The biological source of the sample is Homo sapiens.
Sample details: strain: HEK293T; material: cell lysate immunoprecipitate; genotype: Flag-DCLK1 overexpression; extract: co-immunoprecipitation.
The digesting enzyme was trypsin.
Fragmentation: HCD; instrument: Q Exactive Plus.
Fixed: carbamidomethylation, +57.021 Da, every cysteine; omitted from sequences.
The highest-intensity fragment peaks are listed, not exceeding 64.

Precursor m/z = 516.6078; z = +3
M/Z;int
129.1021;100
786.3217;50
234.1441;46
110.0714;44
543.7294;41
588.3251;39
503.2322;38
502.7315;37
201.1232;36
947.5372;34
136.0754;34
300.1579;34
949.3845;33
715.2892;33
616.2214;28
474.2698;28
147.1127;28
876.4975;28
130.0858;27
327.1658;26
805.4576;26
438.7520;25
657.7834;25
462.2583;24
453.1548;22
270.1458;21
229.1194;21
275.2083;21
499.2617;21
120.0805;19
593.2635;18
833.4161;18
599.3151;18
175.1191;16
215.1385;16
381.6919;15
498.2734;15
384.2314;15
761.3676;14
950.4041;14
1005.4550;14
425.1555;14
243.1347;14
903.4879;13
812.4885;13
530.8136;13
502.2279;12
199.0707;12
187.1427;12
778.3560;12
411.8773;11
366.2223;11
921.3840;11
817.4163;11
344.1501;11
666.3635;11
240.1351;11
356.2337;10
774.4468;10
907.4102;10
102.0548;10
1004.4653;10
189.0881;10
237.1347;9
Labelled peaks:
m/z 147.11: y1+ +K
m/z 275.21: y2+ +K
m/z 805.46: y7+
m/z 876.50: y8+ +A
m/z 438.75: y8++
m/z 947.54: y9+ +A
m/z 474.27: y9++
m/z 530.81: y10++ +I
m/z 588.33: y11++ +D
m/z 666.36: y13++ +GV
m/z 129.10: y1-H2O+
m/z 130.09: y1-NH3+
m/z 199.07: b2-H2O+
m/z 102.05: a1+
m/z 189.09: a2+
m/z 300.16: DIA internal
Match: ESGVDIAAGNM[Oxidation]LVKK
Certainty: 0.99
PTMs: oxidation on M11
Formula: C65H114N18O23S
Intensity explained: 31%
Bond coverage: 8 of 14
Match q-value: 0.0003
Source protein: Trifunctional purine biosynthetic protein adenosine-3 (GART, P22102)
Residues: 439-453
Organism: Homo sapiens
Neutral mass: 1546.802 Da
Stretches of unproven order: E1-S2, G3-V4, G9-V13